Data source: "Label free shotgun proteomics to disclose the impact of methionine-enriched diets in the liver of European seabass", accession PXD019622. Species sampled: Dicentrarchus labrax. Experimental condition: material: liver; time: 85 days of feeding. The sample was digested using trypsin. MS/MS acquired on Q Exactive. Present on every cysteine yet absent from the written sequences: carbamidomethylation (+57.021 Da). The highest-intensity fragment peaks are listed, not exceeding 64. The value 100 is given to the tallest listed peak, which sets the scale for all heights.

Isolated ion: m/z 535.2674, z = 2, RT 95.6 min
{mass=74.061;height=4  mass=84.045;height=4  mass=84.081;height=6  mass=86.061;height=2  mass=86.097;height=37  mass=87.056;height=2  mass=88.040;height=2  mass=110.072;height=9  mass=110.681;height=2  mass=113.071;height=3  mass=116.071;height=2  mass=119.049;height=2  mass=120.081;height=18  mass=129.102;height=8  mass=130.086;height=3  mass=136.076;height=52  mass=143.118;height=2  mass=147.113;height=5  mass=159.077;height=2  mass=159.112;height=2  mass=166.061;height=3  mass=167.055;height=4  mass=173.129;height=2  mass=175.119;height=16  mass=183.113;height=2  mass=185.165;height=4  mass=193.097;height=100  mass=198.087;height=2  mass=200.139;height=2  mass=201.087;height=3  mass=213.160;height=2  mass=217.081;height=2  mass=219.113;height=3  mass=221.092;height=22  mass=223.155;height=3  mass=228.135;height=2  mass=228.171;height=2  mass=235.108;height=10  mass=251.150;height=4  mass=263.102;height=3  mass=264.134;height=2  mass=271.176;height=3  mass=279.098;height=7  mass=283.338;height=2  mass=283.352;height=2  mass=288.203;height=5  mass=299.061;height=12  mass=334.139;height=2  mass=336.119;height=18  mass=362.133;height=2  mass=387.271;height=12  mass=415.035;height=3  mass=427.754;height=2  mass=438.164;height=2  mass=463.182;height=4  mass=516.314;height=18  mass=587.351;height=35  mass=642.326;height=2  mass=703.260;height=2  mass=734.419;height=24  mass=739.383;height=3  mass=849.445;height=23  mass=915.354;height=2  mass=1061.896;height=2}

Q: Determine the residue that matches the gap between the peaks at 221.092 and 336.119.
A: Difference 115.027, in line with aspartate (D) (residue mass 115.027).

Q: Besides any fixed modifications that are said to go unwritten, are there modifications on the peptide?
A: No modification to report.

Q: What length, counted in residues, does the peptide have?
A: 9 residues in total.

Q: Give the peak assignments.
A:
84.045  imm. E-18
86.097  imm. L/I
88.040  imm. D
120.081  imm. F
136.076  imm. Y
175.119  y1
185.165  int. VL-28
193.097  a2
201.087  int. AE
213.160  int. VL
219.113  int. FA
221.092  b2
235.108  int. DF-28
263.102  int. DF
271.176  y2-17
279.098  int. YD
288.203  y2
334.139  int. DFA
336.119  b3
387.271  y3
463.182  int. DFAE
516.314  y4
587.351  y5
734.419  y6
849.445  y7

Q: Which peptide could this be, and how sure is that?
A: GYDFAEVLR
Certainty: near certain

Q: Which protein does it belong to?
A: EH-domain containing 4 (ehd4, A0A8P4G462), residues 178 to 186.

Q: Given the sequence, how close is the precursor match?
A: Theory gives m/z 535.2693; the error is then -3.5 ppm.